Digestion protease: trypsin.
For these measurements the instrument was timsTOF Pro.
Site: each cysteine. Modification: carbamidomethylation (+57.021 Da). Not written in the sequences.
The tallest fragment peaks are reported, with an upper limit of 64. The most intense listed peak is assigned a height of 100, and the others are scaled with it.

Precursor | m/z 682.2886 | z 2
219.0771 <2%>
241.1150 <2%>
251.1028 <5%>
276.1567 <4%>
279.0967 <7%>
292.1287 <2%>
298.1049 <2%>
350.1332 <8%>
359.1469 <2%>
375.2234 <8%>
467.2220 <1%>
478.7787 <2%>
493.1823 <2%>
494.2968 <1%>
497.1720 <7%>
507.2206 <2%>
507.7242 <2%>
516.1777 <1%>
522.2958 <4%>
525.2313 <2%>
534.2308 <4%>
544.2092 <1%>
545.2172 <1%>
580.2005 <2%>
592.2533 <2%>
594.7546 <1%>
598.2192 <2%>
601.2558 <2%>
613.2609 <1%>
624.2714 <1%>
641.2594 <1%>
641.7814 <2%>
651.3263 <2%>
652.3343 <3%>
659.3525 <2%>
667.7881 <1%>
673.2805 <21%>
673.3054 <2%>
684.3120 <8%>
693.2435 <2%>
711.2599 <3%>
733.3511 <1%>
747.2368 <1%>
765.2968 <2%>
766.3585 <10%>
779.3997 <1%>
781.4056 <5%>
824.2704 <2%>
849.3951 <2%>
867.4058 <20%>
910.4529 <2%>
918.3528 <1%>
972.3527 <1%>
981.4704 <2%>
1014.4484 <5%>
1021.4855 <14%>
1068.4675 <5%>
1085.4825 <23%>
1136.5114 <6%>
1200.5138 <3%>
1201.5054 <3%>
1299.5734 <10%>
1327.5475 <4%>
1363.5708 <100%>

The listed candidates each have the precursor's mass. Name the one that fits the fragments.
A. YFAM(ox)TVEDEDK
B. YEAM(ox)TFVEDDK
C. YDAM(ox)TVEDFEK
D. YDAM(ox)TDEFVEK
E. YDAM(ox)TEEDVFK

Candidate D.

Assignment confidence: 99%
Peak identities: 251.1028 -> a2 | 276.1567 -> y2 | 279.0967 -> b2 | 350.1332 -> b3 | 375.2234 -> y3 | 497.1720 -> b4 | 507.7242 -> y8++ | 522.2958 -> y4 | 534.2308 -> y9-H2O++ | 580.2005 -> b5-H2O | 592.2533 -> y10-NH3++ | 598.2192 -> b5 | 651.3263 -> y5 | 673.2805 -> parent-H2O++ | 766.3585 -> y6 | 824.2704 -> b7-H2O | 849.3951 -> y7-H2O | 867.4058 -> y7 | 1014.4484 -> y8 | 1021.4855 -> y9-CH4SO | 1068.4675 -> y9-NH3 | 1085.4825 -> y9 | 1136.5114 -> y10-CH4SO | 1200.5138 -> y10 | 1363.5708 -> parent